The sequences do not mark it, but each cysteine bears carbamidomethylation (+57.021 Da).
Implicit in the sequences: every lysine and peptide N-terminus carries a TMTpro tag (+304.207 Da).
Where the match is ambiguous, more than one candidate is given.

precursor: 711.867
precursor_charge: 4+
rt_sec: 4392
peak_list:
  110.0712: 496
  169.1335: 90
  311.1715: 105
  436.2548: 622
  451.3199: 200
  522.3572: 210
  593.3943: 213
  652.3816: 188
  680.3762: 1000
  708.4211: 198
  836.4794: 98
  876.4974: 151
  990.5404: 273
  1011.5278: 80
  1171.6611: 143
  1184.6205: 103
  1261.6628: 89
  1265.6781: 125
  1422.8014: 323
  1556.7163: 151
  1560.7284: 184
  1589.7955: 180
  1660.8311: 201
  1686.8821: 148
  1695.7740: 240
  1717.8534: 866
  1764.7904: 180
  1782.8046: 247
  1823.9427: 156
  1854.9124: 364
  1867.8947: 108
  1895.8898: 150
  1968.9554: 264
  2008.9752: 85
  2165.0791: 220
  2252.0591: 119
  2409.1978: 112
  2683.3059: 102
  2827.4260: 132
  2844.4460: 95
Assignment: MPFPVNHGASSEDSLLQDAAK with a sodium ion in place of a proton (+21.982 Da); the site is not settled (confidence 0.90)
Peak labels: 451.3199: y1 | 522.3572: y2 | 593.3943: y3 | 708.4211: y4 | 836.4794: y5 | 1589.7955: y12 | 1660.8311: y13 | 1717.8534: y14 | 1854.9124: y15 | 1968.9554: y16 | 2165.0791: y18 | 2409.1978: y20 | 436.2548: b1 | 680.3762: b3 | 876.4974: b5 | 990.5404: b6 | 1184.6205: b8 | 1695.7740: b13 | 1782.8046: b14 | 1895.8898: b15 | 2008.9752: b16 | 2252.0591: b18 | 1764.7904: b14-H2O | 652.3816: a3 | 1867.8947: a15 | 2844.4460: p | 311.1715: PVN internal | 110.0712: imm H

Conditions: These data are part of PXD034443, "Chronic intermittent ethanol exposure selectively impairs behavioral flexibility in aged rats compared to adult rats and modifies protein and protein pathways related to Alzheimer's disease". The biological source of the sample is Rattus norvegicus. Conditions of this sample: material: hippocampus; time: aged (70 weeks old at start); tmt mix: ethanol gavage and water gavage rats; fraction: 4. Proteins were proteolysed with trypsin. Instrument = Q Exactive HF.